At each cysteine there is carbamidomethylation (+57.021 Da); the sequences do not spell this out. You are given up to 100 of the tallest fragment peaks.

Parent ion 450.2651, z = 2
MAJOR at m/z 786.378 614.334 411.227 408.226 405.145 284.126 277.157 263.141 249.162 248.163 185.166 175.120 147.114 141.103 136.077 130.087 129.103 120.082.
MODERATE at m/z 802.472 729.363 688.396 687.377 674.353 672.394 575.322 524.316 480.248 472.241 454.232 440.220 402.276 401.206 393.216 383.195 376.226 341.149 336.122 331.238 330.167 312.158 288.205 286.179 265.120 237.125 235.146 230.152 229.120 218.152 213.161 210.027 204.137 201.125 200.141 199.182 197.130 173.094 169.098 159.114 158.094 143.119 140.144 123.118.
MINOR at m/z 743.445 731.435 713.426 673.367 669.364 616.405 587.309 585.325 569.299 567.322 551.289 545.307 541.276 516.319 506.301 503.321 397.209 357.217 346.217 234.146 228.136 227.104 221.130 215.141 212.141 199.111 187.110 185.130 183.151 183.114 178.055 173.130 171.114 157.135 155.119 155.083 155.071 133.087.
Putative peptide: PADLTALAK
Posterior probability: 99%
Molecular formula: C40H70N10O13
Error: +3.6 ppm
Matched intensity: 23%
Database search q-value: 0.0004
Order not shown by the fragments: none
Peak annotations: 129.103: y1-H2O, 130.087: y1-NH3, 141.103: a2, 147.114: y1, 169.098: b2, 200.141: y2-H2O, 201.125: y2-NH3, 218.152: y2, 284.126: b3, 331.238: y3, 357.217: y7-H2O(2+), 397.209: b4, 402.276: y4, 480.248: b5-H2O, 503.321: y5, 551.289: b6-H2O, 569.299: b6, 616.405: y6, 713.426: y7-H2O, 731.435: y7, 802.472: y8

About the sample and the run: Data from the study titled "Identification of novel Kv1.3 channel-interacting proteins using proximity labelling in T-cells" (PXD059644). Derived from Homo sapiens. Digestion enzyme: trypsin. The instrument was Q Exactive. These are deconvoluted peaks, so an ion of higher charge, the precursor included, can appear at its 1+ m/z.